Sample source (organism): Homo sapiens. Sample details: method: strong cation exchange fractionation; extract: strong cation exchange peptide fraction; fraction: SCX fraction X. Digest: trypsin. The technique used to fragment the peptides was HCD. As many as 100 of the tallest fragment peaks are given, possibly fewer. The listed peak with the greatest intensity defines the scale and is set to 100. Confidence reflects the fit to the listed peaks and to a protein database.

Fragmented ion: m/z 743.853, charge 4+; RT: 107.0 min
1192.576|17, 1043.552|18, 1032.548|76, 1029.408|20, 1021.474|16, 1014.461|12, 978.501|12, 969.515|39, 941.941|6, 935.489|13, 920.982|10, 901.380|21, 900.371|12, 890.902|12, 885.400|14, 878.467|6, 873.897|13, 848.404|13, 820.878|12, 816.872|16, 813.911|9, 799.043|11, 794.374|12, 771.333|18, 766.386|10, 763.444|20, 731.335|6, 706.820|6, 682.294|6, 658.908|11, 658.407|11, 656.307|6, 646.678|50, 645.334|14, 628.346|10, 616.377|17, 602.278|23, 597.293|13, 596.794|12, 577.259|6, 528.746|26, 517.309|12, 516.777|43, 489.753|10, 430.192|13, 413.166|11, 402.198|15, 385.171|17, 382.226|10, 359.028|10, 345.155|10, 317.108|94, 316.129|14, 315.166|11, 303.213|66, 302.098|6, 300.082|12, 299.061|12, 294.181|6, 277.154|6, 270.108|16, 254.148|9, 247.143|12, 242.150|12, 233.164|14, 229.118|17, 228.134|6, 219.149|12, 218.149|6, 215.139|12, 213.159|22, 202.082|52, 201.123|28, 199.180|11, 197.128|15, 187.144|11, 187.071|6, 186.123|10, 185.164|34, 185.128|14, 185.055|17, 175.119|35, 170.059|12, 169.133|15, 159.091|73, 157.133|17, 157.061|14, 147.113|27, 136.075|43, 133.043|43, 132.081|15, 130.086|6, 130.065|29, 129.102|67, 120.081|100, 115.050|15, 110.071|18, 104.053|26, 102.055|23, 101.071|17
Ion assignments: 175.119 is y1, 303.213 is y2, 517.309 is y4, 616.377 is y5, 763.444 is y6, 382.226 is y6²⁺, 878.467 is y7, 935.489 is y8, 1032.548 is y9, 516.777 is y9²⁺, 1192.576 is y10, 596.794 is y10²⁺, 799.043 is y20³⁺, 202.082 is b2, 317.108 is b3, 430.192 is b4, 577.259 is b5, 816.872 is b14²⁺, 185.055 is b2-NH3, 300.082 is b3-NH3, 413.166 is b4-NH3, 656.307 is b6-H2O, 402.198 is a4, 270.108 is int(PGD), 102.055 is Imm-E, 110.071 is Imm-H, 120.081 is Imm-F, 133.043 is Imm-C(cam), 597.293 is y10²⁺+i
Possible identities:
  SNDLFPVHHLDNNEFC(cam)PGDFVVDKR as its M+1 isotope 90%
Modifications: carbamidomethylation on C16 | Molecular formula: C131H191N37O41S | Calculated mass: 2970.3719 Da | Bond coverage: 14 of 24 | Protein: (E3-independent) E2 ubiquitin-conjugating enzyme (UBE2O, Q9C0C9) | Residues whose order the peaks leave open: S1-N2, P6-E14, V22-D23